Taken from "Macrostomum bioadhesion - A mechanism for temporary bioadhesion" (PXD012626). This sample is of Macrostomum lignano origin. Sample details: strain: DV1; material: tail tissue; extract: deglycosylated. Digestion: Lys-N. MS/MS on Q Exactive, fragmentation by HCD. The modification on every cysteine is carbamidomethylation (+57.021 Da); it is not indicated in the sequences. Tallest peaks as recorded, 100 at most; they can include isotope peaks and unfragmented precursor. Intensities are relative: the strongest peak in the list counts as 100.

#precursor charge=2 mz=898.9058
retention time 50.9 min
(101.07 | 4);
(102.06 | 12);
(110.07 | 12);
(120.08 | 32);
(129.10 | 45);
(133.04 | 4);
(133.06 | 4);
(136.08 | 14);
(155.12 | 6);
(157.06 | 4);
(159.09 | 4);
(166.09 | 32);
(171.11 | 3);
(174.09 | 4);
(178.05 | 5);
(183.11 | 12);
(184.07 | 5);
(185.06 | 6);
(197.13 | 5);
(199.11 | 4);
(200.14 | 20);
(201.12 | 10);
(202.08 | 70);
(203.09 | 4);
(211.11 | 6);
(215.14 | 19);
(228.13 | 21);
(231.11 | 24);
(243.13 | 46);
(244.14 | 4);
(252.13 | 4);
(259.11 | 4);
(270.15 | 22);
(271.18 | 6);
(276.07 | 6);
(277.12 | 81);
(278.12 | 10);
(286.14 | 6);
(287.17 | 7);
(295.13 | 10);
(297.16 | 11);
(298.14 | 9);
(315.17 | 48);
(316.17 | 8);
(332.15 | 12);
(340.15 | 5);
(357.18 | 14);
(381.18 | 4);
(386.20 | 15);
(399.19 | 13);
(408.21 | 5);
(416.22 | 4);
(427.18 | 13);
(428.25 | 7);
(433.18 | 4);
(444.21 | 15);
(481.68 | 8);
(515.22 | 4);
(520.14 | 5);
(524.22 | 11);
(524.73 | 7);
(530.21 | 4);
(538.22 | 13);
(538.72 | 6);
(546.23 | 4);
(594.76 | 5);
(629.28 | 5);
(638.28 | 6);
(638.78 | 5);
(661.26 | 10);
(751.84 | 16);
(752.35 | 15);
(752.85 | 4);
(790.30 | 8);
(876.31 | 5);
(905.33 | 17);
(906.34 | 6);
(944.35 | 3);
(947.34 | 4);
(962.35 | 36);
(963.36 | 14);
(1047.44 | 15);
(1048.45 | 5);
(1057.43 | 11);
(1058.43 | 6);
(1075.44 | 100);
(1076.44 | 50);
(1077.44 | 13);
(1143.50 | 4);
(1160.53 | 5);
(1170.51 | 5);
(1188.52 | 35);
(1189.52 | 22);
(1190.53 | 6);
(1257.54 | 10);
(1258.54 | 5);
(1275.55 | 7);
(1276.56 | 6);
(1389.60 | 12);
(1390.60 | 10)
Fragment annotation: y1 +F 166.09, y2 +E 295.13, y3 +L 408.21, b2 +KA 200.14, b3 +A 271.18, b4 +D 386.20, b5 +C 546.23, b6 +D 661.26, b7 +E 790.30, b8 +D 905.33, b9 +G 962.35, b9++ 481.68, b10 +L 1075.44, b10++ 538.22, b11 +I 1188.52, b11++ 594.76, b12 +S 1275.55, b12++ 638.28, b13 +N 1389.60, b14++ +L 751.84, y2-H2O 277.12, b2-NH3 183.11, b9-H2O 944.35, b10-H2O 1057.43, b11-H2O 1170.51, b12-H2O 1257.54, b12-H2O++ 629.28, a10 1047.44, a11 1160.53, internal-GL 171.11, internal-SN-CO 174.09, internal-SN-H2O 184.07, internal-IS 201.12, internal-SN 202.08, internal-LE-CO 215.14, internal-NL 228.13, internal-LE 243.13, internal-DC 276.07, internal-DGL 286.14, internal-ISN-H2O 297.16, internal-ISN 315.17, internal-NLE 357.18, internal-LISN 428.25, internal-SNLE 444.21, internal-DCDE 520.14, E immonium 102.06, F immonium 120.08, C(cam) immonium 133.04, internal-SN 13C 203.09, internal-LE 13C 244.14, y2-H2O 13C 278.12, internal-ISN 13C 316.17, b10++ 13C 538.72, b12++ 13C 638.78, b14++ 13C 752.35, b14++ 13C2 752.85, b8 13C 906.34, b9 13C 963.36, a10 13C 1048.45, b10-H2O 13C 1058.43, b10 13C 1076.44, b10 13C2 1077.44, b11 13C 1189.52, b11 13C2 1190.53, b12-H2O 13C 1258.54, b12 13C 1276.56, b13 13C 1390.60
Peptide: KAADCDEDGLISNLEF (prob. 99%)
Theoretical neutral mass: 1795.7934 Da | Mass error: +2.0 ppm | Observed mass: 1795.797 Da